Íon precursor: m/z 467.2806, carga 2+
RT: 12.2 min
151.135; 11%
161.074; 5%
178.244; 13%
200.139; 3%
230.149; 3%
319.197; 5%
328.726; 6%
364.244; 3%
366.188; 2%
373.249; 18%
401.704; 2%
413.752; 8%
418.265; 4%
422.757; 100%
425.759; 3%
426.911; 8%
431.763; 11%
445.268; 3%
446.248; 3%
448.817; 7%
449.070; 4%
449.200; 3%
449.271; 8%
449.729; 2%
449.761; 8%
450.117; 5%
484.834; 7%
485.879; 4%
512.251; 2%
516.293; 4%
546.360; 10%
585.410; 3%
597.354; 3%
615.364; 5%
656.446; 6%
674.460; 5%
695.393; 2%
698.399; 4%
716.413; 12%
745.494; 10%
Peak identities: b8++ 422.757 | y7++ 373.249 | b7+ 716.413 | y7+ 745.494 | y5+ 546.360 | b8-H2O++ 413.752 | y6-H2O++ 328.726 | y6-H2O+ 656.446 | y3+ 319.197 | b6+ 615.364 | a2+ 161.074 | y6+ 674.460 | y4+ 418.265 | b5+ 516.293 | b7-H2O+ 698.399 | y2-H2O+ 200.139 | int(TK) 230.149 | b6-H2O+ 597.354 | y7-H2O++ 364.244
Sequence: GMAKKVTKA
Confidence in the match: 99%
Could also be: none
PTMs: none | Calculated monoisotopic mass: 932.5477 Da | Mass error: -1.2 ppm | Matched intensity: 66% | Backbone bonds with an ion: 7 of 8 | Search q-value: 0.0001 | Precursor neutral mass: 932.547 Da

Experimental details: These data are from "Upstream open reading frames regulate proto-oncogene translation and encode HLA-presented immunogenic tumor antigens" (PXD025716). The sample was taken from Homo sapiens. Recorded for this sample: material: CD34-enriched hematopoietic progenitor cells from mobilized blood; clinical group: benign (no hematological malignancy); extract: HLA class I peptides (W6/32 immunoaffinity); method: nano-LC-MS/MS, Orbitrap Fusion Lumos, CID, positive. The samples were not digested with a protease. Fragmentation by CID.